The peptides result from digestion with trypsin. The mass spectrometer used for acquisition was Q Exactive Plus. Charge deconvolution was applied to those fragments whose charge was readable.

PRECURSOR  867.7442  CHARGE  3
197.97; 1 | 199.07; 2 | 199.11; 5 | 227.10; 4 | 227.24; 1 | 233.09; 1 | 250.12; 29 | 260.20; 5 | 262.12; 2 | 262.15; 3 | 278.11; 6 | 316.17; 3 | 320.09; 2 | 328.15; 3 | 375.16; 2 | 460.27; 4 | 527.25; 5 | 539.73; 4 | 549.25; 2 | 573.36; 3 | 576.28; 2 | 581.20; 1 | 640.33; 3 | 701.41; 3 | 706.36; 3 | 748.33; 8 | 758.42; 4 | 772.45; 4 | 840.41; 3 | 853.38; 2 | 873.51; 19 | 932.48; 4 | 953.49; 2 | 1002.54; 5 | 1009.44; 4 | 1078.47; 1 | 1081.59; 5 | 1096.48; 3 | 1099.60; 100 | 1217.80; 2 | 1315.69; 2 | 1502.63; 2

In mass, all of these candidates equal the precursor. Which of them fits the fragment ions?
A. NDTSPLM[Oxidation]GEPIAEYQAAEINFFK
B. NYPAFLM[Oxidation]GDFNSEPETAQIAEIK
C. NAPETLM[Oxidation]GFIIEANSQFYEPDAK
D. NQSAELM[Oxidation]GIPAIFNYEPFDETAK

NYPAFLM[Oxidation]GDFNSEPETAQIAEIK (B). Compare the matched b and y ions: 0 for A, 14 for B, 0 for C and 0 for D.

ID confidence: firm, 99%
What each peak is: 199.11 -> internal EP-CO, 227.10 -> internal EP, 250.12 -> a2+, 260.20 -> y2+, 278.11 -> b2+, 316.17 -> internal PAF, 320.09 -> internal M[Oxidation]GD, 328.15 -> internal PET, 375.16 -> b3+, 460.27 -> y4+, 527.25 -> internal PETAQ, 573.36 -> y5+, 640.33 -> internal PETAQI, 701.41 -> y6+, 706.36 -> b6+, 772.45 -> y7+, 853.38 -> b7+, 873.51 -> y8+, 1002.54 -> y9+, 1081.59 -> y10-H2O+, 1099.60 -> y10+, 1315.69 -> y12+, 1502.63 -> b13+